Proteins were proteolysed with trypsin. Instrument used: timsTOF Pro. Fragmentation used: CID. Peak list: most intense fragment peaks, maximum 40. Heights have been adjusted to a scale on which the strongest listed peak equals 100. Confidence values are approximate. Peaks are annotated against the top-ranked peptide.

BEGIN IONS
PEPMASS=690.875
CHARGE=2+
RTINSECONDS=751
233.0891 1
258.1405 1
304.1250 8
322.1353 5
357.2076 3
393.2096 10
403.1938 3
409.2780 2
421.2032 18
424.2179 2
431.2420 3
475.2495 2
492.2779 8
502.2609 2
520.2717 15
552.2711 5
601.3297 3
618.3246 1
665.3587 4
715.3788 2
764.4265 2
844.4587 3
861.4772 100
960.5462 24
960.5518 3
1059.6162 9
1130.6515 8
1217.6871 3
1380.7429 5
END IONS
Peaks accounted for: 424.2179 (y3) | 552.2711 (y4) | 665.3587 (y5) | 764.4265 (y6) | 861.4772 (y7) | 431.2420 (y7²⁺) | 960.5518 (y8) | 1059.6162 (y9) | 1130.6515 (y10) | 1217.6871 (y11) | 322.1353 (b3) | 421.2032 (b4) | 520.2717 (b5) | 844.4587 (y7-NH3) | 233.0891 (b2-H2O) | 304.1250 (b3-H2O) | 403.1938 (b4-H2O) | 502.2609 (b5-H2O) | 393.2096 (a4) | 492.2779 (a5) | 1380.7429 (precursor) | 409.2780 (internal VPVI) | 601.3297 (internal PVIQY) | 715.3788 (internal PVIQYN)
ID: YSAVVPVIQYNK 99%
Modifications: none | Intensity explained: 88% | Bonds covered: 9 of 11 | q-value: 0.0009 | Precursor neutral mass: 1379.735 Da | Stretches of unproven order: Y10-K12